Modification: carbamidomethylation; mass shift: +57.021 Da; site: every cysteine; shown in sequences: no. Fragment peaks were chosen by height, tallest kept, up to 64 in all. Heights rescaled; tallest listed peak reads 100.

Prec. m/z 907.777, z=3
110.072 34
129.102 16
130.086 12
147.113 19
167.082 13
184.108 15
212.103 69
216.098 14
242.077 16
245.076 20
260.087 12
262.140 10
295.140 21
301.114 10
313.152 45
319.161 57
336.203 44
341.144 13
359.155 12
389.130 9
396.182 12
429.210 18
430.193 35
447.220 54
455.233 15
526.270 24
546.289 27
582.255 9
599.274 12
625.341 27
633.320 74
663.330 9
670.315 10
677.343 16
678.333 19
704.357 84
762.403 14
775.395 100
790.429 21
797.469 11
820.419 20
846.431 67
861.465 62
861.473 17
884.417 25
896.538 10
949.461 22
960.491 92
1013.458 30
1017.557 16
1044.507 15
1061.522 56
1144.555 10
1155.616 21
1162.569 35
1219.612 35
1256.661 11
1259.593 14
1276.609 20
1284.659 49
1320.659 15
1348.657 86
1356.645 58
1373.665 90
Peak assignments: 147.113 y(1) +K, 262.140 y(2) +D, 319.161 y(3) +G, 447.220 y(4) +Q, 546.289 y(5) +V, 633.320 y(6) +S, 704.357 y(7) +A, 775.395 y(8) +A, 846.431 y(9) +A, 1061.522 y(11) +TN, 1162.569 y(12) +T, 1276.609 y(13) +N, 1373.665 y(14) +P, 336.203 b(3) +VVH, 677.343 b(6) +PPM(+15.99), 790.429 b(7) +L, 861.465 b(8) +A, 1017.557 b(10) +VG, 1219.612 b(12) +SD, 1348.657 b(13) +E, 129.102 y(1)-H2O, 130.086 y(1)-NH3, 429.210 y(4)-H2O, 430.193 y(4)-NH3, 1144.555 y(12)-H2O, 1259.593 y(13)-NH3, 1356.645 y(14)-NH3, 678.333 y(14)-H2O^2, 797.469 b(8)-CH4SO, 896.538 b(9)-CH4SO, 1155.616 b(12)-CH4SO, 1284.659 b(13)-CH4SO, 1320.659 a(13), 184.108 int(PN-CO), 212.103 int(PN), 216.098 int(NT), 242.077 int(GSD-H2O), 245.076 int(DE), 260.087 int(GSD), 295.140 int(PNT-H2O), 301.114 int(QGD), 313.152 int(PNT), 341.144 int(EPN), 359.155 int(VGSD), 389.130 int(GSDE), 455.233 int(PPM(+15.99)L), 526.270 int(PPM(+15.99)LA), 599.274 int(PNTTNA), 625.341 int(PPM(+15.99)LAV), 110.072 imm. H
Candidate peptides:
- VVHPPM(+15.99)LAVGSDEPNTTNAAASVQGDK (confidence 99%)
Molecular formula: C114H185N33O42S; Calculated mass: 2720.3076 Da; Intensity explained: 85%; Neutral mass: 2720.309 Da

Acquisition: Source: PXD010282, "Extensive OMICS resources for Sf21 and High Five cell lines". Species listed for the study: Spodoptera frugiperda and Trichoplusia ni. Experimental condition: strain: Sf21; material: cells; extract: tryptic peptides, high pH reversed-phase prefractionated; method: MaxQuant Andromeda peak list, HCD FTMS. Proteins were digested with trypsin. The software merged each recognised isotope cluster into one peak at charge 1.